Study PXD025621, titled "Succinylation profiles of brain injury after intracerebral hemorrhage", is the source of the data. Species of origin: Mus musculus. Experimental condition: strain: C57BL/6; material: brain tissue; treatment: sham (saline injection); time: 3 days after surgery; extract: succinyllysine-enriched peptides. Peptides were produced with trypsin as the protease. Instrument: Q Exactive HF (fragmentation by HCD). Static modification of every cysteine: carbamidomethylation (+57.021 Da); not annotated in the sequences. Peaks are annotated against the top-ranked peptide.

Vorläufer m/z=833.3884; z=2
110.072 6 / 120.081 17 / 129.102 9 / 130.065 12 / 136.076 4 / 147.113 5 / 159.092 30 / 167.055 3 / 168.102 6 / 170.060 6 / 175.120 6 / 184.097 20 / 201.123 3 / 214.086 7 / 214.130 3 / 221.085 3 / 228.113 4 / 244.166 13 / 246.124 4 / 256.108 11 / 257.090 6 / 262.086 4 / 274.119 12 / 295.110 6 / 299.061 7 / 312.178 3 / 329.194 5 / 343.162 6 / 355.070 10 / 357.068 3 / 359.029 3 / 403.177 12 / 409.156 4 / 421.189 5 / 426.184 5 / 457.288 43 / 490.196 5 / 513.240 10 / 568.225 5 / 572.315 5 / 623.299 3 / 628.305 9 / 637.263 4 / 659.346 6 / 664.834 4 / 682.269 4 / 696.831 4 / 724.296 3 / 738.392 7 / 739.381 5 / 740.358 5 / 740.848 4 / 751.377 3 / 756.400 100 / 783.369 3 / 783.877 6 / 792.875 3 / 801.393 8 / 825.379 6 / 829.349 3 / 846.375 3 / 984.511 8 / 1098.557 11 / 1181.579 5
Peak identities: y1 +K 147.113 | y2 +P 244.166 | y4 +GR 457.288 | y5 +D 572.315 | y6 +S 659.346 | y7 +P 756.400 | y8 +K[Succinyl] 984.511 | y9 +N 1098.557 | y10^2+ +M[Oxidation] 623.299 | y11^2+ +F 696.831 | y12^2+ +S 740.358 | b2 +WS 274.119 | b3 +F 421.189 | b4 +M[Oxidation] 568.225 | b5 +N 682.269 | y1-H2O 129.102 | y7-H2O 738.392 | y7-NH3 739.381 | y11-CH4SO^2+ 664.834 | b2-H2O 256.108 | b3-H2O 403.177 | b6-CH4SO 846.375 | a2 246.124 | precursor-CH4SO^2+ 801.393 | int(GR) 214.130 | int(M[Oxidation]N) 262.086 | int(FM[Oxidation]) 295.110 | int(NK[Succinyl]) 343.162 | int(FM[Oxidation]N) 409.156 | int(M[Oxidation]NK[Succinyl]) 490.196 | int(PSDGR) 513.240 | int(FM[Oxidation]NK[Succinyl]) 637.263 | immonium F 120.081 | immonium W 159.092
Proposed sequence: WSFM[Oxidation]NK[Succinyl]PSDGRPK, very high
Mods: oxidation on M4 and succinylation on K6
Calculated mass: 1664.7617 Da
Mass error: +0.3 ppm
Share of listed intensity explained: 69%
Bond coverage: 11 of 12
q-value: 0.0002
Protein match: NADH dehydrogenase [ubiquinone] flavoprotein 1, mitochondrial (Ndufv1, Q91YT0)
Location: 99-111
Protein's organism: Mus musculus
Neutral mass: 1664.762 Da
Order not fixed by the main ion series: G10-R11